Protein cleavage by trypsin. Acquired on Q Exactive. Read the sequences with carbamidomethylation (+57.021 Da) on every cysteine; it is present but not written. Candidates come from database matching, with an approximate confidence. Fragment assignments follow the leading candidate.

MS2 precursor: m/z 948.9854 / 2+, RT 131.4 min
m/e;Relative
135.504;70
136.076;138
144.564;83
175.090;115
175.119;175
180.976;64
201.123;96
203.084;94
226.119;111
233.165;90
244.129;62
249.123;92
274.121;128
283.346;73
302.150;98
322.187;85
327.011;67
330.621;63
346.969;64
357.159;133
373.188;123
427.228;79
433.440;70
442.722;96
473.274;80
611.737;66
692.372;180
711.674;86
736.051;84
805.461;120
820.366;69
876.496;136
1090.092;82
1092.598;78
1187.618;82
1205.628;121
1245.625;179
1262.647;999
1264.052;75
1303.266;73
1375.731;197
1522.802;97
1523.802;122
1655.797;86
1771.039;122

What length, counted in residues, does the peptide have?
The peptide is 17 residues long.

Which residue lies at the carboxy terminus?
Residue: arginine (R).

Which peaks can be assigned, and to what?
1262.647: y11, 1375.731: y12, 692.372: y5, 1245.625: y11-NH3, 175.119: y1, 876.496: y7, 357.159: b4-H2O, 274.121: b3, 1523.802: y13 isotope, 1205.628: y10, 805.461: y6, 175.090: a2, 226.119: internal AAT-H2O, 1522.802: y13, 203.084: b2, 249.123: internal TF, 322.187: y2, 1187.618: y10-H2O, 244.129: internal AAT

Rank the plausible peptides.
MAATFIGNNTAIQEIFR [99%]

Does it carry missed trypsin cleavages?
Missed sites: 0.